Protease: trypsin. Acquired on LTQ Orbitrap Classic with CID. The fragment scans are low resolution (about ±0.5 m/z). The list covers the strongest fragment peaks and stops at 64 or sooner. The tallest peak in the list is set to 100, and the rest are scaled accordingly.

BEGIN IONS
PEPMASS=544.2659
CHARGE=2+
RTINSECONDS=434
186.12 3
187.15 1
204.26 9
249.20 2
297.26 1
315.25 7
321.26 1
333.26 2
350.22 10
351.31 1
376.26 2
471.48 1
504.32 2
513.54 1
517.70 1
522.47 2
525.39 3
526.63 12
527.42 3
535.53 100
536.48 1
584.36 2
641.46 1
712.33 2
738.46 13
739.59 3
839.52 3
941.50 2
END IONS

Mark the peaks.
* 376.26 = y3
* 504.32 = y4
* 738.46 = y6
* 839.52 = y7
* 249.20 = b2
* 350.22 = b3
* 584.36 = b5
* 941.50 = b8
* 333.26 = b3-NH3
* 535.53 = prec-H2O²⁺
* 351.31 = b3 M+1
* 739.59 = y6 M+1

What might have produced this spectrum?
1. [Gln->pyro-Glu]-QHTPHQTQK (99%)

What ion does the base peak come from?
At m/z 535.53 the ion is prec-H2O²⁺, which denotes the whole peptide after loss of water.

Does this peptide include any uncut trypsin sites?
The peptide contains none.